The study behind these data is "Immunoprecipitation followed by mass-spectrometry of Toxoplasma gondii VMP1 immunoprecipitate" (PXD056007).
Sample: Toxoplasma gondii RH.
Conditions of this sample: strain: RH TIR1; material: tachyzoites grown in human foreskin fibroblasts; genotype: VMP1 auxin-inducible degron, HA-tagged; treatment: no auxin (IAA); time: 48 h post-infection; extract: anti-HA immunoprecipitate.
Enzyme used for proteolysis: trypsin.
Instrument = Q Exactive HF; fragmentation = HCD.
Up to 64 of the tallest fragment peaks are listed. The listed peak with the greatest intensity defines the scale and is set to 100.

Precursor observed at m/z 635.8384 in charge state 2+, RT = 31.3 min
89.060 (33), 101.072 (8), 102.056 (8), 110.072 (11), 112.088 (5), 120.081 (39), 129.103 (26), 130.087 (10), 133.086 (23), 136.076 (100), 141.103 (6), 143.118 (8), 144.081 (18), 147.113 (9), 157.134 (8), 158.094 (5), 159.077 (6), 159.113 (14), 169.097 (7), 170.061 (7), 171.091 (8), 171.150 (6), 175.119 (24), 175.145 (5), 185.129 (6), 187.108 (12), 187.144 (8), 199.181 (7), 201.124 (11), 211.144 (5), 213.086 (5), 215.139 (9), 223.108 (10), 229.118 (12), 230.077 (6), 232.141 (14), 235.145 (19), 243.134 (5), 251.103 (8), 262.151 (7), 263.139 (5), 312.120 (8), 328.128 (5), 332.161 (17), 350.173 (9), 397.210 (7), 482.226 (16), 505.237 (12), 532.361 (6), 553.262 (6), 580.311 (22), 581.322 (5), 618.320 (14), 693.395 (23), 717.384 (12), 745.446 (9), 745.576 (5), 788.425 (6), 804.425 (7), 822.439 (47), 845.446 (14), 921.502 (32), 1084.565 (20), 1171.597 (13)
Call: VSYVEIYLER
Reliability: 99%
Modifications: none
Formula: C59H91N13O18
Error: +1.4 ppm
Cleavages seen: 7 of 9
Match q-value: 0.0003
Protein match: Kinesin heavy chain, putative (BN1205_020810, B6KDN4)
Residues: 221-230
Stretches of unproven order: Y7-E9
Peak assignments:
| m/z | ion |
|---|---|
| 102.056 | immonium E |
| 112.088 | immonium R-NH3 |
| 136.076 | immonium Y |
| 158.094 | y1-NH3 |
| 159.113 | a2 |
| 169.097 | b2-H2O |
| 175.119 | y1 |
| 187.108 | b2 |
| 201.124 | int. VE-CO |
| 215.139 | int. EI-CO |
| 223.108 | int. SY-CO |
| 229.118 | int. VE |
| 235.145 | int. YV-CO |
| 243.134 | int. EI |
| 251.103 | int. SY |
| 263.139 | int. YV |
| 332.161 | b3-H2O |
| 350.173 | b3 |
| 580.311 | y4 |
| 693.395 | y5 |
| 804.425 | y6-H2O |
| 822.439 | y6 |
| 921.502 | y7 |
| 1084.565 | y8 |
| 1171.597 | y9 |